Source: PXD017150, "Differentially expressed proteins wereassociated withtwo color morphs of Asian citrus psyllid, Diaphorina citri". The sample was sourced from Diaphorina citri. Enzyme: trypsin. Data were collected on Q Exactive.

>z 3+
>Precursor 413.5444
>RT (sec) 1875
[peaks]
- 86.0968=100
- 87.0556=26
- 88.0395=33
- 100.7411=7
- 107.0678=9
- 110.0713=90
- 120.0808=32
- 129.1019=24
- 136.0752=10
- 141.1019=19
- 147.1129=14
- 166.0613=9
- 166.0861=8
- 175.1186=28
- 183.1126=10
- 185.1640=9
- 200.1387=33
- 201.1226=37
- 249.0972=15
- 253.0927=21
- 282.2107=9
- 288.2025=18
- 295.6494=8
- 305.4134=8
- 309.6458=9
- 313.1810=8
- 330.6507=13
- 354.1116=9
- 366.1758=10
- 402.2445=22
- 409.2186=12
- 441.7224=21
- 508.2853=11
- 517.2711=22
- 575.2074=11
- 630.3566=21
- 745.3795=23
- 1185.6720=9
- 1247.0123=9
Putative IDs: {"NLEHDIDNIR": "99%"}
Modifications: none
Chemical formula: C51H83N17O19
Precursor mass error: +5.0 ppm
Intensity explained: 60%
Bond coverage: 7 of 9
From protein: Myosin heavy chain, muscle-like (LOC103520899, A0A3Q0JGS7)
Protein positions: 295-304
Taxon: Diaphorina citri
Observed mass: 1237.611 Da
What each peak is: 175.12 [y1]; 288.20 [y2]; 402.24 [y3]; 517.27 [y4]; 630.36 [y5]; 745.38 [y6]; 441.72 [y7(2+)]; 87.06 [a1]; 200.14 [a2]; 253.09 [HD internal]; 366.18 [HDI internal]; 86.10 [imm. L/I]; 88.04 [imm. D]; 110.07 [imm. H]